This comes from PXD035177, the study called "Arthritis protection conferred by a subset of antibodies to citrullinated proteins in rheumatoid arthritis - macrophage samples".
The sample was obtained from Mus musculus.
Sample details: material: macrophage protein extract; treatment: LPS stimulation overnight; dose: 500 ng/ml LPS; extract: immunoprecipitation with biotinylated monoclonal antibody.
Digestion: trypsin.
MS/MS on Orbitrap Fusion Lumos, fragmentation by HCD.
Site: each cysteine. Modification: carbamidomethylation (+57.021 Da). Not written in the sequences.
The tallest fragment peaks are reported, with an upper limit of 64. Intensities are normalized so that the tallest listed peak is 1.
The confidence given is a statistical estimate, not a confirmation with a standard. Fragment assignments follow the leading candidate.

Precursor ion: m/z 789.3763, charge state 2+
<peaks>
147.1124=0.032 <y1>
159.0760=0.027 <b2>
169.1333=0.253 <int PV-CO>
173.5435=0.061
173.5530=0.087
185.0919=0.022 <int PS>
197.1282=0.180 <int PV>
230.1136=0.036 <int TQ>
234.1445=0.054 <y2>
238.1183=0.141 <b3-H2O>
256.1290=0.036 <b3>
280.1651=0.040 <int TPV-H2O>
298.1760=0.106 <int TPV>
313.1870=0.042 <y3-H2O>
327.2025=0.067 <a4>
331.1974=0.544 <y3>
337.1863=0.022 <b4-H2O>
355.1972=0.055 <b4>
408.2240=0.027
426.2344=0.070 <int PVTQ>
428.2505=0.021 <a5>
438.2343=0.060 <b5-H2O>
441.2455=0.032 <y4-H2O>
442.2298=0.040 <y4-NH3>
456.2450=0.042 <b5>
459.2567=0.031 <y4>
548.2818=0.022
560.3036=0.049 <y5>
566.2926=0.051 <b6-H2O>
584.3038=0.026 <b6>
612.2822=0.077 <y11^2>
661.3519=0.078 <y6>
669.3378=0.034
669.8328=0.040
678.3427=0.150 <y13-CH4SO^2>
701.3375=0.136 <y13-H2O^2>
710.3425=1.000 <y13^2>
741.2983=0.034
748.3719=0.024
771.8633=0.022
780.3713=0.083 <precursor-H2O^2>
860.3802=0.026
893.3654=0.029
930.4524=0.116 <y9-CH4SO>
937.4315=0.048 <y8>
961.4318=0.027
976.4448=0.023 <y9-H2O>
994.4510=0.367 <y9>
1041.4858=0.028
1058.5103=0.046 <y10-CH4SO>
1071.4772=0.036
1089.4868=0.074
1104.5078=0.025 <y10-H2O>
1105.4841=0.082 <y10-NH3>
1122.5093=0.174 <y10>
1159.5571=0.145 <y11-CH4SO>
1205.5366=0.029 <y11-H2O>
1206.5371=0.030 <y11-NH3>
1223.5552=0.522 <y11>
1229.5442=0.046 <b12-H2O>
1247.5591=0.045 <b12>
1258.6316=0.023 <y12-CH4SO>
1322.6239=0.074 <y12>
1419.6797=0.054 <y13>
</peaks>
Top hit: GTPVTQGM[+15.9949]ETTQPSK
Certainty: very strong, 99%
Other candidates: none
Elemental formula: C64H108N18O26S
Calculated mass: 1576.7403 Da
Precursor error: -1.4 ppm
Cleavage: one end was not made by the enzyme
Order not shown by the fragments: G1-T2, M8-E9